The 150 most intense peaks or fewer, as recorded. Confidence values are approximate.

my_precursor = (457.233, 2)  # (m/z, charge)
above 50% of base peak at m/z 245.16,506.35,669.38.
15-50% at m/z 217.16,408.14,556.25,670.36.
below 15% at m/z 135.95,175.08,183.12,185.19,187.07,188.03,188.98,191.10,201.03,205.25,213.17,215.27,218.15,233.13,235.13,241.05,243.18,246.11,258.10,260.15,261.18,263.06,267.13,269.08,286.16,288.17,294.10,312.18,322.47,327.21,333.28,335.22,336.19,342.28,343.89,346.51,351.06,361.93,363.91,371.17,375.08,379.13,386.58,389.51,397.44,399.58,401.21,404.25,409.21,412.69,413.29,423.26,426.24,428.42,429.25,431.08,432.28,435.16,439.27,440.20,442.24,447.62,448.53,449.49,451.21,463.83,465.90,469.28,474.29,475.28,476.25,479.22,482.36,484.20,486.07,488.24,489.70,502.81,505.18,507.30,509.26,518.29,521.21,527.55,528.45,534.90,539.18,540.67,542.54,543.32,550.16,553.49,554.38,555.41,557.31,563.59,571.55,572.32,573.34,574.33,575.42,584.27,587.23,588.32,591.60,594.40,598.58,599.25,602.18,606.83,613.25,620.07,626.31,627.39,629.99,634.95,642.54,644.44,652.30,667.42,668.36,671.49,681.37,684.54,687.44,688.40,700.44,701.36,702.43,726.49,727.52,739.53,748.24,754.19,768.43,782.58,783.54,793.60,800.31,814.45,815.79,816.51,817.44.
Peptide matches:
1. PFYPYAR | very high, 99%
Chemical formula: C46H60N10O10; Theoretical neutral mass: 912.4494 Da; Intensity explained: 55%; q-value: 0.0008; Protein: Ribose-phosphate pyrophosphokinase (prs, U1F756); Protein positions: 98-104; Organism: Cutibacterium granulosum; Termini: one end was not made by the enzyme; Stretches of unproven order: P4-A6
Fragment ions:
175.08	y1
506.35	y4
669.38	y5
335.22	y5^2
816.51	y6
245.16	b2
408.14	b3
217.16	a2
507.30	y4 13C
670.36	y5 13C
817.44	y6 13C

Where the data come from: Species of origin: Cutibacterium granulosum DSM 20700. Digestion of the proteins employed trypsin. For these measurements the instrument was Orbitrap Fusion Lumos and fragmentation was done by CID. MS2 resolution: low (0.5 m/z tolerance).